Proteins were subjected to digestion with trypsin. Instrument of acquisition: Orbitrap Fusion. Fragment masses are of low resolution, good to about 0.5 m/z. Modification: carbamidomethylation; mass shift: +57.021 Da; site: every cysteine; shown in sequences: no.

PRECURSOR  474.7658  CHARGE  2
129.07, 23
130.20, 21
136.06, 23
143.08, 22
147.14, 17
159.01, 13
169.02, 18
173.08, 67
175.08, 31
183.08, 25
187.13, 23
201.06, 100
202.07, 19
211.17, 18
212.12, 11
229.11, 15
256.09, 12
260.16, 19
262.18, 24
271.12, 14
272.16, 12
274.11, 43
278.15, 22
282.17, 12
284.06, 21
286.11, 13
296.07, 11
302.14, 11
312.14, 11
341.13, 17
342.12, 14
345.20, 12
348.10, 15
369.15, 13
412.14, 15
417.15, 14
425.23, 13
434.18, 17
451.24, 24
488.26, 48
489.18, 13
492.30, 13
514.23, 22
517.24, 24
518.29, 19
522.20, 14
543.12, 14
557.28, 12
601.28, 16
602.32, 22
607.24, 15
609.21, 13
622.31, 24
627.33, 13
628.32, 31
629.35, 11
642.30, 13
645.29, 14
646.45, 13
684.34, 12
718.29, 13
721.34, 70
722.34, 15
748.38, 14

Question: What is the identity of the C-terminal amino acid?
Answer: That is lysine (K).

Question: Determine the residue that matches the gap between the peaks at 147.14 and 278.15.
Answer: Difference 131.01, in line with methionine (M) (residue mass 131.04).

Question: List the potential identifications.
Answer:
#1 TVM[Oxidation]LPIMK, 0.98

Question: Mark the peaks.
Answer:
  147.14 y_1
  278.15 y_2
  488.26 y_4
  601.28 y_5
  748.38 y_6
  201.06 b_2
  348.10 b_3
  129.07 y_1-18
  260.16 y_2-18
  183.08 b_2-18
  173.08 a_2
  489.18 y_4 isotope